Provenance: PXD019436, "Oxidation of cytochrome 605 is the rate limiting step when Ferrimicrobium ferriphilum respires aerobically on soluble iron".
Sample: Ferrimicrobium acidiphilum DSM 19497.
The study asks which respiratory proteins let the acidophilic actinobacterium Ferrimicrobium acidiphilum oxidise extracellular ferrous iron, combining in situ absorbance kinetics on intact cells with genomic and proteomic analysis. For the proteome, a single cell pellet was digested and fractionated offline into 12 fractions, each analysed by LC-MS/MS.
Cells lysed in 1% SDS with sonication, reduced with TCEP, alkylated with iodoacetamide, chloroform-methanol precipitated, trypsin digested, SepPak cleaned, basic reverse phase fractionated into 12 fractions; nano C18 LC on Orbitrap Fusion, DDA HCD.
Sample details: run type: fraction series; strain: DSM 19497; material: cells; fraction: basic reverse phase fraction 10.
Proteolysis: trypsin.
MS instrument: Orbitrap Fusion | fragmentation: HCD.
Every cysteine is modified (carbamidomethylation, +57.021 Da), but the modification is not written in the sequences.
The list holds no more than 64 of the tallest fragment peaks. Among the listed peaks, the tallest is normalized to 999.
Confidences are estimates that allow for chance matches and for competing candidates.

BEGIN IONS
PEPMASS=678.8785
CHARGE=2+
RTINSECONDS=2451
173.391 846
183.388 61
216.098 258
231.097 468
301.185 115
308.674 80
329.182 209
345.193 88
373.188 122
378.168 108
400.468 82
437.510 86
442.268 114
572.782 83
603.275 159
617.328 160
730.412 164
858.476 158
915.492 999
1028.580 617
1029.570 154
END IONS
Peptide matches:
#1 SAGLLGQIAEELR, 99%
PTMs: none
Elemental formula: C58H101N17O20
Backbone bonds with an ion: 6 of 12
Source protein: citrate synthase (unknown stereospecificity) (gltA, A0A0D8FQN2)
Taxon: Ferrimicrobium acidiphilum
Neutral mass: 1355.742 Da
Ion assignments:
216.10,b(3)
329.18,b(4)
442.27,b(5)
617.33,y(5)
730.41,y(6)
858.48,y(7)
915.49,y(8)
1028.58,y(9)